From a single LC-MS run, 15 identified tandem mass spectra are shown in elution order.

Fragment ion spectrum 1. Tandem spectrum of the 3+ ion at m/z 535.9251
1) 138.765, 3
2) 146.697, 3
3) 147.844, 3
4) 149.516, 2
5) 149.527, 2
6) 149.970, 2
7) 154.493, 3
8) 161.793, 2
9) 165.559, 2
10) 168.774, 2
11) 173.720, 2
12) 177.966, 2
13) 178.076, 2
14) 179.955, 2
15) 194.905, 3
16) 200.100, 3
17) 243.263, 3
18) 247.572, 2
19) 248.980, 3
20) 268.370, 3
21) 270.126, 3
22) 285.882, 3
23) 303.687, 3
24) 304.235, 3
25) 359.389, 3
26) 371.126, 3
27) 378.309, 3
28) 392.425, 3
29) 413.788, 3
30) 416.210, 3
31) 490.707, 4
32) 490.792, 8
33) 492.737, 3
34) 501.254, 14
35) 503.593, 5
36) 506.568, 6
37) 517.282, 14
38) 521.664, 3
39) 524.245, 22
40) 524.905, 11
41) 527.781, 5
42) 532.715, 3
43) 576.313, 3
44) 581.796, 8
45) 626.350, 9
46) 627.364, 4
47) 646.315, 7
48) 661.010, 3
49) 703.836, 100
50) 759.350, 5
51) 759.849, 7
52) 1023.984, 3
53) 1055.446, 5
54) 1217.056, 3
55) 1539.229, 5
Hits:
- AQDEEGGGHVPERPK, 90%
Molecular formula: C66H104N22O25; Protein match: Lymphocyte-specific protein 1 (LSP1, P33241); Order taken from the database: A1-Q2, G6-V10, P11-K15
Annotation: y5 626.350 | y10 2+ 517.282 | y11 2+ 581.796 | y12 2+ 646.315 | y13 2+ 703.836 | b2 200.100 | b10 2+ 490.707 | y14-NH3 2+ 759.350 | y14-NH3 2+ M+1 759.849

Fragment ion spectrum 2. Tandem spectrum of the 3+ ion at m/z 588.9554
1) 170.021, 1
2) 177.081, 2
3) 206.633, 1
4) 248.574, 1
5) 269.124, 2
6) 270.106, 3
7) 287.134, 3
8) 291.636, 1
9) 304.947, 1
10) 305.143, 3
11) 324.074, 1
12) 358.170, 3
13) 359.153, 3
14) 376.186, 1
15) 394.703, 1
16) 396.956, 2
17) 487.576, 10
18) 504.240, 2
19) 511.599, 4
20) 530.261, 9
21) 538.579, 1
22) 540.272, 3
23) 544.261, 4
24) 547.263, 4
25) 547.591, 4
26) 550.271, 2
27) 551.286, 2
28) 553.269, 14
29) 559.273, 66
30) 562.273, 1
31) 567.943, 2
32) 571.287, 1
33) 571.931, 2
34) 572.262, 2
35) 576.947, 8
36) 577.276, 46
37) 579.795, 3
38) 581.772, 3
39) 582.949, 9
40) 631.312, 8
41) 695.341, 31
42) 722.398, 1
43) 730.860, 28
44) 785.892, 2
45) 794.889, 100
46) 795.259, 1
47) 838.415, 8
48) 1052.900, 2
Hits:
- STKSRWETGEVQAQSA, 90%
Molecular formula: C73H117N23O28; Protein match: Lymphocyte-specific protein 1 (LSP1, P33241); Order taken from the database: S1-E10
Annotation: y3 305.143 | y4 376.186 | y5 504.240 | b10 2+ 581.772 | b11 2+ 631.312 | b12 2+ 695.341 | b13 2+ 730.860 | b14 2+ 794.889 | b15 2+ 838.415 | y3-H2O 287.134 | y4-H2O 358.170 | y4-NH3 359.153 | b14-H2O 2+ 785.892 | precursor-H2O 3+ 582.949

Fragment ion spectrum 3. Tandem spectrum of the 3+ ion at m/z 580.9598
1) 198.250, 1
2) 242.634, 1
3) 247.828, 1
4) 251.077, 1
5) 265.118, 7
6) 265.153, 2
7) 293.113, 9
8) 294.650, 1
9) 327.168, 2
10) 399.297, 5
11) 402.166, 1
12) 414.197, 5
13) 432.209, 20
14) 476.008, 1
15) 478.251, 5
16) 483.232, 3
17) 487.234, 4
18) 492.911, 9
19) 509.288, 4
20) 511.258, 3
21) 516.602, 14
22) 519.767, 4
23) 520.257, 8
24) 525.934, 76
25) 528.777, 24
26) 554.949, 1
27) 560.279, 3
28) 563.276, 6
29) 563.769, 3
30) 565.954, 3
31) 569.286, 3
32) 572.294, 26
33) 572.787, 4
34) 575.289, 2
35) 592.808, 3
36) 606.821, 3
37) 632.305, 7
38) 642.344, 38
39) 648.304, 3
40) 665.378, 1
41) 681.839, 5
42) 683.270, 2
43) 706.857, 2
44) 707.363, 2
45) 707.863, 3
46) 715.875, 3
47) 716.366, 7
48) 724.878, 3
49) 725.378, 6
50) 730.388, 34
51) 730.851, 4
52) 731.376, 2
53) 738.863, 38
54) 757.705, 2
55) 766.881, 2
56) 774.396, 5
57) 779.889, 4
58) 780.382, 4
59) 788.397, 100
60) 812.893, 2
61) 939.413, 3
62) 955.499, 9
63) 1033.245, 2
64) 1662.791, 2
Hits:
- YEAGERRKGTDVNVF, 90%
Molecular formula: C75H117N23O25; Protein match: Annexin A1 (ANXA1, P04083); Order taken from the database: Y1-E2, A3-D11
Annotation: y2 265.153 | y13 2+ 724.878 | b2 293.113 | b11 2+ 632.305 | b12 2+ 681.839 | b13 2+ 738.863 | b14 2+ 788.397 | y13-H2O 2+ 715.875 | y13-NH3 2+ 716.366 | b14-NH3 2+ 779.889 | a2 265.118 | precursor-NH3 3+ 575.289 | y13 2+ M+1 725.378

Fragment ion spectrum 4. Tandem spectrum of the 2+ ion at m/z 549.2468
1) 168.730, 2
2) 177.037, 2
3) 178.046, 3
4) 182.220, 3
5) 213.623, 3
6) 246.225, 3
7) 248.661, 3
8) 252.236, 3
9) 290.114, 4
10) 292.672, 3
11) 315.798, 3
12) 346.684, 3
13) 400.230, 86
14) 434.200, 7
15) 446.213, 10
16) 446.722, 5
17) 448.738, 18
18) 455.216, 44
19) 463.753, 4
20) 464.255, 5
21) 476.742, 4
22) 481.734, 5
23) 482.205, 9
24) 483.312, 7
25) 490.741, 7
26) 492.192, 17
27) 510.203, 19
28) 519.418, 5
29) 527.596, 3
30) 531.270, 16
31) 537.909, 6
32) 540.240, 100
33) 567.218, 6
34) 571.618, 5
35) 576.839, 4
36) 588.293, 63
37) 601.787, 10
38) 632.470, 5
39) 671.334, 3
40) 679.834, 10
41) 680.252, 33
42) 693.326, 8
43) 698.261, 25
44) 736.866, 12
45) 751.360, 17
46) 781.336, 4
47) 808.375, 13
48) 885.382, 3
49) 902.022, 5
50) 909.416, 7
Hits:
- GMTGYGMPRQ, 99%
Molecular formula: C45H72N14O14S2; Order taken from the database: G1-M2, P8-Q10
Annotation: y3 400.230 | y4 531.270 | y5 588.293 | y6 751.360 | y7 808.375 | y8 909.416 | y8 2+ 455.216 | b3 290.114 | b5 510.203 | b6 567.218 | b7 698.261 | y8-H2O 2+ 446.213 | b5-H2O 492.192 | b7-H2O 680.252 | a5 482.205 | precursor-H2O 2+ 540.240

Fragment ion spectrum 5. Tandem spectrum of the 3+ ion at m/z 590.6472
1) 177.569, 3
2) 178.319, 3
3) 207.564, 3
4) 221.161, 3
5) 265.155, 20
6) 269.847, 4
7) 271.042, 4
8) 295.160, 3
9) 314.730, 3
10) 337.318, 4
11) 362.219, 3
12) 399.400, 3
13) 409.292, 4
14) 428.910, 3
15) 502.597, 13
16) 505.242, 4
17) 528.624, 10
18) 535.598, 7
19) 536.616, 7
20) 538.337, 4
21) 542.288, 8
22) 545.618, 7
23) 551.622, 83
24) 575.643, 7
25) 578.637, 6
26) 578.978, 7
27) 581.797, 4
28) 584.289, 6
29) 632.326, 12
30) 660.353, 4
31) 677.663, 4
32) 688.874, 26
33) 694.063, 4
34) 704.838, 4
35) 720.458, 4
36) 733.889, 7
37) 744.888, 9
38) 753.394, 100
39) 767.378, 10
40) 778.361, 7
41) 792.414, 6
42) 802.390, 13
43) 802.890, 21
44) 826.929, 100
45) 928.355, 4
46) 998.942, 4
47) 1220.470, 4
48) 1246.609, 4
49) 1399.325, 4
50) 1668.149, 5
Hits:
- ADAHKGRKNEGVIEFV, 90%
Molecular formula: C77H124N24O24; Protein match: Serine/arginine-rich splicing factor 4 (SRSF4, Q08170); Order taken from the database: A1-D2, A3-N9, E10-V12
Annotation: y2 265.155 | y7 792.414 | y14 3+ 528.624 | b12 2+ 632.326 | b13 2+ 688.874 | b14 2+ 753.394 | b15 2+ 826.929 | b14-NH3 2+ 744.888

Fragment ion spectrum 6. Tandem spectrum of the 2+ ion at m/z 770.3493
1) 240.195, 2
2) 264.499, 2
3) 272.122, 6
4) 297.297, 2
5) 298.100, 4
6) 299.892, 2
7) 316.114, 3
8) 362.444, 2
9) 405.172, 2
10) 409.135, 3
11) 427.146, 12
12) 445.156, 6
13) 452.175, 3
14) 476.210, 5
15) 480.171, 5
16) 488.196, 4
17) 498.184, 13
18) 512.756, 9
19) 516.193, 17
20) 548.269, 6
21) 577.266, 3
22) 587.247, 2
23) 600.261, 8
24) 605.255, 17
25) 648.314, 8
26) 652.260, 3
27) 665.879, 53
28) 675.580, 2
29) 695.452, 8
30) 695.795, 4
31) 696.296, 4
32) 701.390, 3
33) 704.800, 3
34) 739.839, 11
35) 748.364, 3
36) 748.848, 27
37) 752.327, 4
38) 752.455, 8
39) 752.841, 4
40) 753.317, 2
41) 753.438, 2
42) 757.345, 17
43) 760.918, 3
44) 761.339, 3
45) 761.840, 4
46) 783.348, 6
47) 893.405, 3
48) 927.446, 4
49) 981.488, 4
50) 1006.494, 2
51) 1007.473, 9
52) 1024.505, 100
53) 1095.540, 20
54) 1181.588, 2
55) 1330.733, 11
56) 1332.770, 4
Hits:
- EEEGAPIGTPRDPGD, 85%
Molecular formula: C63H98N18O27; Protein match: Serine/threonine-protein kinase TAO2 (TAOK2, Q9UL54); Order taken from the database: E1-G4, I7-G8, T9-D15
Annotation: y7 757.345 | y9 927.446 | y10 1024.505 | y10 2+ 512.756 | y11 1095.540 | y11 2+ 548.269 | b4 445.156 | b5 516.193 | b8 783.348 | y10-H2O 1006.494 | y10-NH3 1007.473 | b4-H2O 427.146 | b5-H2O 498.184 | a5 488.196 | precursor-H2O 2+ 761.339 | precursor-NH3 2+ 761.840 | int. EEG-H2O 298.100 | int. EEG 316.114

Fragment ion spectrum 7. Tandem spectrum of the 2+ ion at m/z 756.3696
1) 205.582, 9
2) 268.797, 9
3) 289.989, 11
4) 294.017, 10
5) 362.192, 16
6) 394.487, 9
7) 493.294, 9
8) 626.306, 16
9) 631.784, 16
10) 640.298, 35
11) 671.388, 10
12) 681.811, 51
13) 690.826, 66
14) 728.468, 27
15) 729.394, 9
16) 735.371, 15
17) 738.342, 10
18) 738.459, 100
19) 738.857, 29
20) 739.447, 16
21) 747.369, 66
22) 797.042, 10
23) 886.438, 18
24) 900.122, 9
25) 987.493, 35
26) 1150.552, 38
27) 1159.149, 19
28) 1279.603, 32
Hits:
- GLSTRNQETYETL, 90%
Molecular formula: C63H102N18O25; Protein match: High affinity immunoglobulin epsilon receptor subunit gamma (FCER1G, P30273); Order taken from the database: G1-E8
Annotation: y3 362.192 | y5 626.306 | b8 886.438 | b9 987.493 | b10 1150.552 | b11 1279.603 | b11 2+ 640.298 | b12 2+ 690.826 | b11-NH3 2+ 631.784 | b12-H2O 2+ 681.811 | precursor-H2O 2+ 747.369

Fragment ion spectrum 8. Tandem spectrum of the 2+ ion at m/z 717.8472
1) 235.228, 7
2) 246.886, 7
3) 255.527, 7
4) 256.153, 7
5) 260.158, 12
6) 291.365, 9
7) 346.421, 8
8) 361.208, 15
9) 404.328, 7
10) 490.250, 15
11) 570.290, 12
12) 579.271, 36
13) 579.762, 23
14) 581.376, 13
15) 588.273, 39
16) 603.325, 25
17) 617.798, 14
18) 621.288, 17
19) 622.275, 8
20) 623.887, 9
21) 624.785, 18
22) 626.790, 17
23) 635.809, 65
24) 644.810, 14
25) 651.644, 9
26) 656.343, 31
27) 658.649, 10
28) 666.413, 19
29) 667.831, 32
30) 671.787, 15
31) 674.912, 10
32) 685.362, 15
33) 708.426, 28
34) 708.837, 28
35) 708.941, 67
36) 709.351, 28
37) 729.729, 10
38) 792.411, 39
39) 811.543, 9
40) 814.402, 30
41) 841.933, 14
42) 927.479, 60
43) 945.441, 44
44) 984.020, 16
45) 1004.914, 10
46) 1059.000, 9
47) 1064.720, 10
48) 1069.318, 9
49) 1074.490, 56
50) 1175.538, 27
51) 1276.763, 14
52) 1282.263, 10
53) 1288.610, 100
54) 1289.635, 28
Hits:
- AENRLTEMETLQ, 99%
Molecular formula: C58H99N17O23S; Protein match: Myosin-9 (MYH9, P35579); Order taken from the database: A1-E2, N3-T6
Annotation: y2 260.158 | y3 361.208 | y4 490.250 | y5 621.288 | y10 2+ 617.798 | b6 685.362 | b7 814.402 | b8 945.441 | b9 1074.490 | b10 1175.538 | b10 2+ 588.273 | b11 1288.610 | b11 2+ 644.810 | b10-H2O 2+ 579.271 | b10-NH3 2+ 579.762 | b11-H2O 2+ 635.809 | precursor-H2O 2+ 708.837

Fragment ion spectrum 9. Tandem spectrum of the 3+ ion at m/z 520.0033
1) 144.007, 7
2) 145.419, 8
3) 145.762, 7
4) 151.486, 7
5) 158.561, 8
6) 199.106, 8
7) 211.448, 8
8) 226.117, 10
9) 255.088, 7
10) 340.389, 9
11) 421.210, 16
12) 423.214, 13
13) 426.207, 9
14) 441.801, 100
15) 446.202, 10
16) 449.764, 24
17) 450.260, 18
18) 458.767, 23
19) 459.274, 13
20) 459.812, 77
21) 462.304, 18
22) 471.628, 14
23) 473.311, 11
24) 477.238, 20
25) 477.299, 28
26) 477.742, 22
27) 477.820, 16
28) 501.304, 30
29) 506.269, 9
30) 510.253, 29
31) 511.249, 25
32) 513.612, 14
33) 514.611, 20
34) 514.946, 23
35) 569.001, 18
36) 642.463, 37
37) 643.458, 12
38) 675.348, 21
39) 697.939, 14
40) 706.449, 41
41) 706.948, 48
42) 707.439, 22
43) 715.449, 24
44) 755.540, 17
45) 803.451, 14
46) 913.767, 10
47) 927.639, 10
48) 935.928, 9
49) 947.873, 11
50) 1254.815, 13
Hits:
- RFVTGNKILRILK, 90%
Molecular formula: C72H128N22O16; Protein match: Small ribosomal subunit protein uS15 (RPS13, P62277); Order taken from the database: R1-F2, V3-N6, L9-L12
Annotation: y5 642.463 | y6 755.540 | y11 1254.815 | b6 675.348 | b7 803.451 | b8 2+ 458.767 | b12 2+ 706.449 | b8-H2O 2+ 449.764 | b8-NH3 2+ 450.260 | b12-NH3 2+ 697.939 | b12 2+ M+1 706.948

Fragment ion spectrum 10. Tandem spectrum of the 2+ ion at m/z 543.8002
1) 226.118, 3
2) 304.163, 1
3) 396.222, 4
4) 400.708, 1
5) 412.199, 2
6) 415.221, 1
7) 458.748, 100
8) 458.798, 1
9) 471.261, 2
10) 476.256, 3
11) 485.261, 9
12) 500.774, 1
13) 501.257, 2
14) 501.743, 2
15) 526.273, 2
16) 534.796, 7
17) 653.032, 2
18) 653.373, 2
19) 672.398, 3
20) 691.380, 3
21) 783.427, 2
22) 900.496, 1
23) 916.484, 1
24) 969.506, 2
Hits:
- GLPGAGKTTWV, 90%
Molecular formula: C50H79N13O14; Protein match: Heterogeneous nuclear ribonucleoprotein U (HNRNPU, Q00839); Order taken from the database: G1-L2, P3-A5, G6-T9
Annotation: y2 304.163 | y6 691.380 | y9 916.484 | y9 2+ 458.748 | b5 396.222 | b9 783.427 | b10 969.506 | b10 2+ 485.261 | b10-H2O 2+ 476.256 | precursor-H2O 2+ 534.796 | int. PGA 226.118

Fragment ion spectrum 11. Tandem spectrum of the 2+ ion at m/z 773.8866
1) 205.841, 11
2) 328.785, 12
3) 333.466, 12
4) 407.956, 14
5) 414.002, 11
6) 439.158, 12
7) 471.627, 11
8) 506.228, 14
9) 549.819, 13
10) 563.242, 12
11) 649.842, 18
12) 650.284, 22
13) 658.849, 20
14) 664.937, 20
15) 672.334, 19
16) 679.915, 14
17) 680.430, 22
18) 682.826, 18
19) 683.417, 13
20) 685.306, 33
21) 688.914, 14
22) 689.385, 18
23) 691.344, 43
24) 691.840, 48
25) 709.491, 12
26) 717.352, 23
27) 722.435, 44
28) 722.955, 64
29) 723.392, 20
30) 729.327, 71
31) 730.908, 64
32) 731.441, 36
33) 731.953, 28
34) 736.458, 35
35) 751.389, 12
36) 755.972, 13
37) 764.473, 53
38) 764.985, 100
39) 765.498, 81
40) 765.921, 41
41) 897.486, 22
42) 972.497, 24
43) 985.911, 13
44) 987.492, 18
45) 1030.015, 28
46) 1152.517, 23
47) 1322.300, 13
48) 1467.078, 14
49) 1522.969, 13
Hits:
- LPAIMRSGASGPENF, 90%
Molecular formula: C67H107N19O21S; Protein match: Talin-1 (TLN1, Q9Y490); Order taken from the database: P2-I4, M5-A9, P12-N14
Annotation: y4 506.228 | y5 563.242 | y6 650.284 | y11 1152.517 | y14 2+ 717.352 | b9 897.486 | b14 2+ 691.344 | b14-NH3 2+ 682.826 | b14 2+ M+1 691.840

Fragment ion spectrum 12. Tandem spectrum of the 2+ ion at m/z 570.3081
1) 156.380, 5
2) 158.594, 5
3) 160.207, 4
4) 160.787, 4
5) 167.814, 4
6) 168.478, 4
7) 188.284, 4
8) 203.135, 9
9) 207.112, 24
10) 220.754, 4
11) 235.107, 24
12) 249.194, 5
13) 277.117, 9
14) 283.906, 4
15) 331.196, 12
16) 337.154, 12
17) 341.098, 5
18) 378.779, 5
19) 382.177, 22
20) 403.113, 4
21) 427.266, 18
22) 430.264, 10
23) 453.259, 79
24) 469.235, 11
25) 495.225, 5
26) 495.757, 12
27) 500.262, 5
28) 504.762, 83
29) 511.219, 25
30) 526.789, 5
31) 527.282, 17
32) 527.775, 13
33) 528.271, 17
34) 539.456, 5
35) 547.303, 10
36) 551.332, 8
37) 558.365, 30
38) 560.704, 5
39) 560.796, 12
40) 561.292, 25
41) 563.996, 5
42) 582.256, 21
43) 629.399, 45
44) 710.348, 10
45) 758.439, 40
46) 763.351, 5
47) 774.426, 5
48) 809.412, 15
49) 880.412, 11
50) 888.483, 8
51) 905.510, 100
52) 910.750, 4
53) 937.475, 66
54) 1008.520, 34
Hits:
- SFFEAKVQAI, 99%
Molecular formula: C54H82N12O15; Protein match: EF-hand domain-containing protein D2 (EFHD2, Q96C19); Order taken from the database: none
Annotation: y2 203.135 | y3 331.196 | y4 430.264 | y5 558.365 | y6 629.399 | y7 758.439 | y8 905.510 | y8 2+ 453.259 | y9 2+ 526.789 | b2 235.107 | b3 382.177 | b4 511.219 | b5 582.256 | b6 710.348 | b7 809.412 | b8 937.475 | b8 2+ 469.235 | b9 1008.520 | b9 2+ 504.762 | y8-NH3 888.483 | b9-H2O 2+ 495.757 | a2 207.112 | int. FE 277.117 | int. AKVQ 427.266 | int. FFEA 495.225

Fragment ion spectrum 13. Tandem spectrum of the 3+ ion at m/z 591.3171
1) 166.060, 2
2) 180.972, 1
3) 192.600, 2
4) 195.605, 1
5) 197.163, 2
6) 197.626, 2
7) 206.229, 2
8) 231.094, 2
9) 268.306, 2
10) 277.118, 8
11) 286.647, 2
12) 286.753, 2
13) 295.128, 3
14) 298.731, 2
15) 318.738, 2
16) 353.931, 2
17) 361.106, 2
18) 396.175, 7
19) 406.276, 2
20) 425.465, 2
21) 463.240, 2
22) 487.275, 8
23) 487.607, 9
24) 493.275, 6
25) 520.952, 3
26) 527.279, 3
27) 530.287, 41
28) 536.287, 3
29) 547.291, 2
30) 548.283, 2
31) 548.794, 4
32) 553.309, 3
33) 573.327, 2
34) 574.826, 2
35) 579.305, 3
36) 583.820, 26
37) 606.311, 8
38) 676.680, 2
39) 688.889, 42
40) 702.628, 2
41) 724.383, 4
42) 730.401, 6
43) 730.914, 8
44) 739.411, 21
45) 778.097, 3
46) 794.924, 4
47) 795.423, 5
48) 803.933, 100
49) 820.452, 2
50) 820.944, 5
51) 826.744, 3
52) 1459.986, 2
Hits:
- TGNFKHASPILPITEF, 90%
Molecular formula: C83H126N20O23; Protein match: Lamina-associated polypeptide 2, isoforms beta/gamma (TMPO, P42167); Order taken from the database: T1-K5, H6-I10, P12-I13
Annotation: y2 295.128 | y3 396.175 | y5 606.311 | b5 548.283 | b10 2+ 527.279 | b11 2+ 583.820 | b13 2+ 688.889 | b14 2+ 739.411 | b15 2+ 803.933 | y2-H2O 277.118 | b14-H2O 2+ 730.401 | b15-H2O 2+ 794.924 | b15-NH3 2+ 795.423

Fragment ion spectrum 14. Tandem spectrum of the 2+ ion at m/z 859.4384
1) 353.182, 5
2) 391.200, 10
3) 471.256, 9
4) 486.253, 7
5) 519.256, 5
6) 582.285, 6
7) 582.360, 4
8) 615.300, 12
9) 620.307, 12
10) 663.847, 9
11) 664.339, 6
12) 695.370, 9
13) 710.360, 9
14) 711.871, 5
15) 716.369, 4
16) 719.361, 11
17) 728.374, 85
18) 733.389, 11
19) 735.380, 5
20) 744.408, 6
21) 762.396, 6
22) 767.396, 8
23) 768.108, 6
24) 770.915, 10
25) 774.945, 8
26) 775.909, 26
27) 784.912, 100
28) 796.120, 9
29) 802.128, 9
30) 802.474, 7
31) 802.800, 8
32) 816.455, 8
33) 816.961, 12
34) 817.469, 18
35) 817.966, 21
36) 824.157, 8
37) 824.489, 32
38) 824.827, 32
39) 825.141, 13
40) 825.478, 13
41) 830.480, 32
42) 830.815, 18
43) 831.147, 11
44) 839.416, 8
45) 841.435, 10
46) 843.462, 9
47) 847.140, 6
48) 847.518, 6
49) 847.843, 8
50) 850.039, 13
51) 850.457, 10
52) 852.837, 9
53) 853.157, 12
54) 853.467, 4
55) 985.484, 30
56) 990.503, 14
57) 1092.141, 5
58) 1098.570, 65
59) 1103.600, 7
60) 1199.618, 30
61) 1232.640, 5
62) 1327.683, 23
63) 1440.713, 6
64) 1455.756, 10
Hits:
- KEVEELEQLTQQLM, 99%
Molecular formula: C73H124N18O27S; Protein match: Zyxin (ZYX, Q15942); Order taken from the database: K1-E4, E7-Q8
Annotation: y3 391.200 | y4 519.256 | y5 620.307 | y6 733.389 | y8 990.503 | y10 1232.640 | b4 486.253 | b5 615.300 | b6 728.374 | b8 985.484 | b9 1098.570 | b10 1199.618 | b11 1327.683 | b11 2+ 664.339 | b12 1455.756 | b13 2+ 784.912 | y6-NH3 716.369 | b6-H2O 710.360 | b7-H2O 839.416 | b12-H2O 2+ 719.361 | b13-H2O 2+ 775.909 | int. QLTQ 471.256

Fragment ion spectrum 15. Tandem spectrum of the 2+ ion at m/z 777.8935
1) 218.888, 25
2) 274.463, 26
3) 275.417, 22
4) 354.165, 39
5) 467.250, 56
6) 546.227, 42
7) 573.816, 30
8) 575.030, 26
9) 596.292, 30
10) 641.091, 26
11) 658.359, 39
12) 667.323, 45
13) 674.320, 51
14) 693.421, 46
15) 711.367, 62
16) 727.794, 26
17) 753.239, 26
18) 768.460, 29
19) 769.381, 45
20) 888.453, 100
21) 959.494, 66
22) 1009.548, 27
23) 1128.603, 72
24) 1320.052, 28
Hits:
- [-17.0265]-QELLEALTKHFQD, 99%
Molecular formula: C70H107N17O23; Protein match: X-ray repair cross-complementing protein 6 (XRCC6, P12956); Order taken from the database: Q1-L3, L7-T8, F11-Q12
Annotation: y4 546.227 | y5 674.320 | y7 888.453 | y8 959.494 | b3 354.165 | b4 467.250 | b5 596.292 | b6 667.323 | b9 1009.548 | b10 2+ 573.816 | b12 2+ 711.367 | b10-H2O 1128.603 | precursor-NH3 2+ 769.381

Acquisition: The specimen is from Homo sapiens. Experimental condition: material: peripheral blood mononuclear cells; clinical group: acute myeloid leukemia; extract: HLA-bound peptides (immunoprecipitation). A protease was not used on the sample before the peptides were measured. Tandem mass spectra were obtained by CID.